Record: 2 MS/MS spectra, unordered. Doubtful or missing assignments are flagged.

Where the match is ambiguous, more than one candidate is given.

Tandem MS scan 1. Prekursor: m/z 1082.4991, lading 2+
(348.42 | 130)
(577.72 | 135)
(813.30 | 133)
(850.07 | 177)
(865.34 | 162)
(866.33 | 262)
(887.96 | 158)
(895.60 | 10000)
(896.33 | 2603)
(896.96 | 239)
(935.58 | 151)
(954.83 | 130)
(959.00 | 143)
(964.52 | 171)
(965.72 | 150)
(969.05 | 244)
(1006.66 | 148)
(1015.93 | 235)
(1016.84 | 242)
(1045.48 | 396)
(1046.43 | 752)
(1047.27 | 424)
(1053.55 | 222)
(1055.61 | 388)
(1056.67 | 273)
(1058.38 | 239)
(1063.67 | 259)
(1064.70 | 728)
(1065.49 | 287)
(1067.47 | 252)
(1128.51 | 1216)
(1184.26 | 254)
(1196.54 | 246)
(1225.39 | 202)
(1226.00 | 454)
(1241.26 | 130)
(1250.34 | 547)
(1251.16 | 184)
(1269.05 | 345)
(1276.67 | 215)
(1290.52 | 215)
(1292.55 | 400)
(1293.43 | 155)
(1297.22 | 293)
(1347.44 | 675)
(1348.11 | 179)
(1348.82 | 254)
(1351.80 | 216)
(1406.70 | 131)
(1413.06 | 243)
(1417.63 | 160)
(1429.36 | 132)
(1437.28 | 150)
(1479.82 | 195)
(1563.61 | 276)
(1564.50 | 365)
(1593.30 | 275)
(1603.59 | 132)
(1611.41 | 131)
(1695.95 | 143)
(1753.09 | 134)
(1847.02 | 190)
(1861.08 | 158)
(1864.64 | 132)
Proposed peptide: not identified

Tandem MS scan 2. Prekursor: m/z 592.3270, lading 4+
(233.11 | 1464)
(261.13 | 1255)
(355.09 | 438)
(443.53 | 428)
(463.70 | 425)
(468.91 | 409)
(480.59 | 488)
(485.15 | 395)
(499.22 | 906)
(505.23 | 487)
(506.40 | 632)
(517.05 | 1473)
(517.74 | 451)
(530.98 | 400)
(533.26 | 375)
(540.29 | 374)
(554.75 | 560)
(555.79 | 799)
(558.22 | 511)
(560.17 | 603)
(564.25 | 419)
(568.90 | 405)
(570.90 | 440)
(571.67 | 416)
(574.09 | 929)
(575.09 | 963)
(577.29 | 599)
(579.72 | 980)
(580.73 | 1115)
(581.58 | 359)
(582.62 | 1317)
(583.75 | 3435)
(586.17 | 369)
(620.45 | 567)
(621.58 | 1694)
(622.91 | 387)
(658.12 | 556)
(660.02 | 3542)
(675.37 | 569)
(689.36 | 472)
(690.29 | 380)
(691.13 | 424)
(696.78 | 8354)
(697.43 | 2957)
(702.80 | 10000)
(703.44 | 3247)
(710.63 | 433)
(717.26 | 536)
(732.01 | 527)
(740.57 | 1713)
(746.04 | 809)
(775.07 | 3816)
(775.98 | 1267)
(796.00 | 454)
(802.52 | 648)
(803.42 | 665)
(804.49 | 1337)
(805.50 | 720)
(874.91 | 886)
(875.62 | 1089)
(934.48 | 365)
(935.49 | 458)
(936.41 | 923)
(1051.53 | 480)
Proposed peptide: not identified

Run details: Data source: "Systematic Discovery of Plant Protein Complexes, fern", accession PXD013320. Organism of origin: Ceratopteris richardii. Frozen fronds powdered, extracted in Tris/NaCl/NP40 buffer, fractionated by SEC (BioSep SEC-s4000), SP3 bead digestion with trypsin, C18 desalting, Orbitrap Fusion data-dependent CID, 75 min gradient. The digesting enzyme was trypsin. The instrument was Orbitrap Fusion. Fragments were measured at unit resolution, so match them within 0.5 m/z.